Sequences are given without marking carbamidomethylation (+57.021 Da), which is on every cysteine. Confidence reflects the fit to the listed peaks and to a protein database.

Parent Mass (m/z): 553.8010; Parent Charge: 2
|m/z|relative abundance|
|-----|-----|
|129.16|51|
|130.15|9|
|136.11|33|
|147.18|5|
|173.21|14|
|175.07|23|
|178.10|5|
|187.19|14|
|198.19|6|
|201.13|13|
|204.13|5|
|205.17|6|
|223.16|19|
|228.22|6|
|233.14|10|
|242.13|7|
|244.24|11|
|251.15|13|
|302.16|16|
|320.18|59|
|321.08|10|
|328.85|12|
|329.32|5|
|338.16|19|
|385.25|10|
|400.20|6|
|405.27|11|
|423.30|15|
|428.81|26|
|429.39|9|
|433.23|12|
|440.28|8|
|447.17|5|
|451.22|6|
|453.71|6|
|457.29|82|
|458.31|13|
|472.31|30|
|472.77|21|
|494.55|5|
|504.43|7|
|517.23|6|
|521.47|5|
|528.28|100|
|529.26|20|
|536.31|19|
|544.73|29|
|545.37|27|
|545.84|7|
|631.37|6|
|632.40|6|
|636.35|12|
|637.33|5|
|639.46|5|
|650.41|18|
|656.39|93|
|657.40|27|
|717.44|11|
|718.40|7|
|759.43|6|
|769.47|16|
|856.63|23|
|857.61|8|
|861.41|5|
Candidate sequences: {"YSSIKAPANR": "99%"}
Precursor mass error: -0.5 ppm; Explained intensity: 64%; Backbone bonds with an ion: 7 of 9; Protein: BCLAF1 and THRAP3 family member 3 (Bclaf3, A2AG58); Position in protein: 329-338; Taxon: Mus musculus; Order not fixed by the main ion series: P7-N9
Labelled peaks:
mz,ion
175.07,y1
223.16,a2
233.14,b2-H2O
251.15,b2
320.18,b3-H2O
328.85,y6^2+
338.16,b3
385.25,y7^2+
423.30,a4
428.81,y8^2+
433.23,b4-H2O
440.28,y4-NH3
451.22,b4
457.29,y4
458.31,y4 13C
472.31,y9^2+
528.28,y5
529.26,y5 13C
544.73,parent-H2O^2+
632.40,b6-H2O
639.46,y6-NH3
650.41,b6
656.39,y6
657.40,y6 13C
769.47,y7
856.63,y8
857.61,y8 13C

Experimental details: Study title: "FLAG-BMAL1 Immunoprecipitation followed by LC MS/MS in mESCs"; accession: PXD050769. The analysed material came from Mus musculus. Recorded for this sample: strain: embryonic stem cells; material: nuclear extract; genotype: FLAG-BMAL1 expressing; treatment: anti-FLAG immunoprecipitation; extract: anti-FLAG pull-down, on-bead tryptic digest. Cleaved with trypsin. Note that the data were acquired on LTQ Orbitrap with HCD fragmentation. Low-resolution MS/MS; allow 0.5 m/z on fragment masses.